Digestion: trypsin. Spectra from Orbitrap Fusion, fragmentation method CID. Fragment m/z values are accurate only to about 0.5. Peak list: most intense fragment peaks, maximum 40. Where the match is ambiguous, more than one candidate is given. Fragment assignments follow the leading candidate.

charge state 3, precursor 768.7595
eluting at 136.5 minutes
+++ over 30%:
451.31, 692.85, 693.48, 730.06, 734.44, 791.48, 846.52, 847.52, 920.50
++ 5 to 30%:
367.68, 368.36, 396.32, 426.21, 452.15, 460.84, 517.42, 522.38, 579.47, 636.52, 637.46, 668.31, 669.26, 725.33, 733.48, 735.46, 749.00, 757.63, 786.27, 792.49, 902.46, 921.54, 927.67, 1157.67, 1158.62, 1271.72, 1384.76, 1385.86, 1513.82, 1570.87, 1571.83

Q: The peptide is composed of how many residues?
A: Peptide length = 16 residues.

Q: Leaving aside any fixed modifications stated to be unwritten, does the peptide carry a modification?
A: Yes. Modification list: a TMTpro tag on the N-terminus and a TMTpro tag on K16.

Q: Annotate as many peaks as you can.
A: {"y(1) +K[+304.2071]": 451.31, "y(2) +A": 522.38, "y(4) +PD": 734.44, "y(5) +G": 791.48, "y(5)(2+)": 396.32, "y(6) +E": 920.50, "y(6)(2+)": 460.84, "y(7)(2+) +I": 517.42, "y(11)(2+)": 730.06, "b(4)": 733.48, "b(5) +I": 846.52, "b(8) +PDV": 1157.67, "b(8)(2+)": 579.47, "b(9) +N": 1271.72, "b(9)(2+)": 636.52, "b(10) +I": 1384.76, "b(10)(2+)": 692.85, "b(11) +E": 1513.82, "b(11)(2+)": 757.63, "b(12) +G": 1570.87, "b(15)(2+) +PDA": 927.67, "y(6)-H2O": 902.46, "y(4)(2+) or b(4)(2+)": 367.68, "b(12)(2+) or y(12)(2+)": 786.27, "y(1) M+1": 452.15, "y(4) M+1": 735.46, "y(5) M+1": 792.49, "b(5) M+1": 847.52, "y(6) M+1": 921.54, "b(8) M+1": 1158.62, "b(10) M+1": 1385.86}

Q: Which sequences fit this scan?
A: [+304.2071]-VDVDIPDVNIEGPDAK[+304.2071] (highly likely) or [+304.2071]-VDIDVPDVNIEGPDAK[+304.2071] (less likely)

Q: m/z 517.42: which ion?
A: The ion y(7)(2+) accounts for m/z 517.42: the last 7 residues (IEGPDAK), charge 2+.